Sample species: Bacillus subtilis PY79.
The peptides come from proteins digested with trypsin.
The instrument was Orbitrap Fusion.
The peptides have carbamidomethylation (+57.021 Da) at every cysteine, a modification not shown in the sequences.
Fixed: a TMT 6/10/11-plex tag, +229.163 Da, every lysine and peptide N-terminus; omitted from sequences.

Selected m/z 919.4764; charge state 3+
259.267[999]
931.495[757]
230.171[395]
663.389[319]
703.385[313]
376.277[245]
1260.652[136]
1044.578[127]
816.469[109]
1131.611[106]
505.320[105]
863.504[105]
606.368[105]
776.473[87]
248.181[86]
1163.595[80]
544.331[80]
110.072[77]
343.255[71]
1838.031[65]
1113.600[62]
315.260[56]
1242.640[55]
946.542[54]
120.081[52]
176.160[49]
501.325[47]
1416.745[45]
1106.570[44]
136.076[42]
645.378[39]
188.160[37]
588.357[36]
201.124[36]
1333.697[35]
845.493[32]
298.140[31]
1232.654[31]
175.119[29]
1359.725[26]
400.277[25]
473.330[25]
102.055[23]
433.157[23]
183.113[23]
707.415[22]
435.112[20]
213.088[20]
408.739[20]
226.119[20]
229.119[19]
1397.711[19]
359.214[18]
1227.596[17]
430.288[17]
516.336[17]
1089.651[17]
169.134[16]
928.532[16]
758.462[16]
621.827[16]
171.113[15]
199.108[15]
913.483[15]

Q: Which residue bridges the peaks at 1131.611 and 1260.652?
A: Here the gap is 129.041, a match for glutamate (E) with its residue mass of 129.043.

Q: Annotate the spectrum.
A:
- immonium E, 102.055
- internal-GL, 171.113
- internal-IS-H2O, 183.113
- internal-IS, 201.124
- internal-DL, 229.119
- cleaved tag, 230.171
- a1, 315.260
- b1, 343.255
- y1, 376.277
- b2, 400.277
- a3, 473.330
- b3, 501.325
- y2, 505.320
- b4, 588.357
- y3, 606.368
- y4-H2O, 645.378
- y4, 663.389
- b5, 703.385
- y5-H2O, 758.462
- y5, 776.473
- b6, 816.469
- y6-H2O, 845.493
- y6, 863.504
- b7, 931.495
- y7-CH4SO, 946.542
- b8, 1044.578
- y8-CH4SO, 1106.570
- b9-H2O, 1113.600
- b9, 1131.611
- y9-CH4SO, 1163.595
- y9, 1227.596
- a10, 1232.654
- b10-H2O, 1242.640
- b10, 1260.652
- y11-CH4SO, 1333.697
- b11, 1359.725
- y11, 1397.711
- b12, 1416.745

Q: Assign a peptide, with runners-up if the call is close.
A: LGTSDLDISEVGLGCM(ox)SLGTEK [99%]

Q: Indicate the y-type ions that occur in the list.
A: y1, y2, y3, y4, y5, y6, y9 and y11.

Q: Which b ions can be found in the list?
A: b1, b2, b3, b4, b5, b6, b7, b8, b9, b10, b11 and b12.